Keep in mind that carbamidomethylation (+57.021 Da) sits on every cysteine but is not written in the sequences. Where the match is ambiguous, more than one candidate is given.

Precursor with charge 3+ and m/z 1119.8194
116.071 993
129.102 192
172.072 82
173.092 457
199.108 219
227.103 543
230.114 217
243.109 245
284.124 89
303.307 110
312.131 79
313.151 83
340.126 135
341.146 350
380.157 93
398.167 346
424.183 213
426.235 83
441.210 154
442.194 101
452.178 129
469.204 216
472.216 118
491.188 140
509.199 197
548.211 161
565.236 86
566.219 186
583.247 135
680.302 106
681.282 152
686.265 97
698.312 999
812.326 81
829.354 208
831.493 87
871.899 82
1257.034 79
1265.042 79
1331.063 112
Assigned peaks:
116.07,y(1)
172.07,internal-NG
173.09,y(2)
199.11,internal-PE-28
227.10,internal-PE
230.11,y(3)
243.11,internal-NQ
341.15,internal-PEN
398.17,internal-PENG
426.24,b(4)
442.19,internal-PESQ
469.20,internal-PENGA
472.22,y(6)
583.25,y(7)-18
680.30,y(8)-18
681.28,y(8)-17
686.27,internal-PESQED
698.31,y(8)
812.33,y(9)-17
829.35,y(9)
1265.04,b(22)^2
Proposed sequence: KAPESQEDEEERAELNQSEEAEMPENGAGGP (confidence 0.60)
Observed mass: 3356.436 Da

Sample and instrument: Species sampled: Mus musculus. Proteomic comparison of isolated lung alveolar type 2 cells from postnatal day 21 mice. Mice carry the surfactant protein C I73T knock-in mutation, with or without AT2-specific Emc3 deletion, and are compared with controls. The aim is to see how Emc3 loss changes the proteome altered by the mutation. Conditions of this sample: strain: C57BL/6J; material: isolated lung alveolar type 2 cells; genotype: wild type (WT/CreERT). The protein sample was treated with trypsin for digestion. Instrument: Q Exactive HF, HCD.